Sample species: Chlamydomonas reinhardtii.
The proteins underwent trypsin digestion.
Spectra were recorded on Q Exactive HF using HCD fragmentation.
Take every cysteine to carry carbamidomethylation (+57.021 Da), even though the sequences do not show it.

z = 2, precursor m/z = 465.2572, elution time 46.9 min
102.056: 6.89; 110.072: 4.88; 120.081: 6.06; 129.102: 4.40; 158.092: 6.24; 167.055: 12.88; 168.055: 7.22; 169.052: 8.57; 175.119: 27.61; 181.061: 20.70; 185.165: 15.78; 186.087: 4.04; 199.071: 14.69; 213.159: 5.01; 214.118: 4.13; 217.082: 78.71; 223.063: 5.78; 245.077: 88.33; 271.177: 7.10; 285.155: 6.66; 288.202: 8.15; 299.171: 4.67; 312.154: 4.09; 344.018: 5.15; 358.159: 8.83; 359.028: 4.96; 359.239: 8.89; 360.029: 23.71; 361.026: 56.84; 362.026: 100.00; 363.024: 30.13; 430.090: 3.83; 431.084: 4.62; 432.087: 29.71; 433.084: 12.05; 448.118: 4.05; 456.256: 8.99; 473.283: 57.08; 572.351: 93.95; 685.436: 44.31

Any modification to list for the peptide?
Nope.

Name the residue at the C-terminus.
That is arginine (R).

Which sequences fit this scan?
#1 DEIVNALR 99%

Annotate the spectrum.
y1 = 175.119, y2 = 288.202, y3 = 359.239, y4 = 473.283, y5 = 572.351, y6 = 685.436, b2 = 245.077, b3 = 358.159, y1-NH3 = 158.092, y2-NH3 = 271.177, a2 = 217.082, prec-H2O^2 = 456.256, int(IV-CO) = 185.165, int(NA) = 186.087, int(IV) = 213.159, int(VN) = 214.118, int(VNA) = 285.155, int(NAL) = 299.171, imm E = 102.056

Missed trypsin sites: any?
None were missed.